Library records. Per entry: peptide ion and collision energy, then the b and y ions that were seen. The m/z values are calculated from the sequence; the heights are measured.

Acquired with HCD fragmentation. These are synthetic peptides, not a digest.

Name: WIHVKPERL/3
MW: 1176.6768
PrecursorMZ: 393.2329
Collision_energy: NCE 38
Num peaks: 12
132.1019 3 y1+
257.6528 10 y4++
288.2030 21 y2+
321.7003 2 y5++
417.2456 25 y3+
437.2296 6 b3+
439.7640 16 y7++
514.2984 100 y4+
536.2980 1 b4+
642.3933 57 y5+
741.4617 50 y6+
878.5207 3 y7+

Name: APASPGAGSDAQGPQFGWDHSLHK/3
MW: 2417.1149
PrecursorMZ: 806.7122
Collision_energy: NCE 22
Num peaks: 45
147.1128 6 y1+
169.0972 26 b2+
240.1343 22 b3+
284.1717 8 y2+
311.1770 6 y5++
327.1663 96 b4+
368.6905 1 y6++
397.2558 2 y3+
424.2191 3 b5+
461.7301 1 y7++
481.2405 3 b6+
484.2878 4 y4+
490.2408 3 y8++
552.2776 7 b7+
563.7751 4 y9++
609.2991 2 b8+
621.3467 6 y5+
676.3307 8 y11++
696.3311 2 b9+
704.8415 13 y12++
736.3737 5 y6+
768.8707 2 y13++
804.3893 12 y14++
811.3581 8 b10+
861.9028 2 y15++
882.3952 3 b11+
905.4188 3 y16++
922.4530 2 y7+
933.9295 11 y17++
967.9244 2 b20++
969.4481 3 y18++
979.4744 8 y8+
997.9588 8 y19++
1010.4537 6 b12+
1011.4404 3 b21++
1046.4852 100 y20++
1067.4752 6 b13+
1067.9825 3 b22++
1090.0012 16 y21++
1125.5198 20 y22++
1126.5428 14 y9+
1136.5120 4 b23++
1174.0461 1 y23++
1292.5865 1 b15+
1408.6757 2 y12+

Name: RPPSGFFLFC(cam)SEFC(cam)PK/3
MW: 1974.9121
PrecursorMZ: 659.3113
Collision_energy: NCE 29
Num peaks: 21
147.1128 15 y1+
244.1656 46 y2+
395.2057 25 b7++
404.1962 20 y3+
451.7478 47 b8++
464.1886 20 y7++
495.2674 5 b5+
525.2820 27 b9++
537.7228 11 y8++
551.2646 29 y4+
605.2973 9 b10++
642.3358 37 b6+
680.3073 19 y5+
767.3392 78 y6+
789.4042 97 b7+
866.8842 3 b14++
902.4883 100 b8+
927.3699 93 y7+
1049.5568 30 b9+
1074.4384 54 y8+
1187.5223 7 y9+

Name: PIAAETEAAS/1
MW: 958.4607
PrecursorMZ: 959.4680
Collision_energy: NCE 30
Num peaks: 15
177.0870 1 y2+
211.1441 44 b2+
248.1241 2 y3+
282.1812 100 b3+
353.2183 80 b4+
377.1667 2 y4+
478.2144 3 y5+
482.2609 89 b5+
583.3086 36 b6+
607.2570 2 y6+
678.2941 2 y7+
712.3512 39 b7+
749.3312 1 y8+
783.3883 39 b8+
854.4254 14 b9+

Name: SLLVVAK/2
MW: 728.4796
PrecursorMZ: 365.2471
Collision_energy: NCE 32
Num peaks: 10
147.1128 44 y1+
201.1234 55 b2+
218.1499 100 y2+
265.1891 1 y5++
314.2074 6 b3+
317.2183 77 y3+
413.2758 1 b4+
416.2867 42 y4+
529.3708 69 y5+
642.4549 2 y6+

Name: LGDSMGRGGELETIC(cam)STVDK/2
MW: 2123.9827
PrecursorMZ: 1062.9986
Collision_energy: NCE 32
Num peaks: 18
147.1128 57 y1+
262.1397 80 y2+
361.2082 43 y3+
462.2558 45 y4+
549.2878 54 y5+
652.3010 39 b13++
709.3185 86 y6+
717.3348 22 b7+
920.4324 100 y17++
923.4503 23 y8+
960.4203 40 b10+
977.9459 22 y18++
1073.5044 26 b11+
1202.5470 64 b12+
1303.5947 56 b13+
1416.6787 87 b14+
1576.7094 34 b15+
1764.7891 20 b17+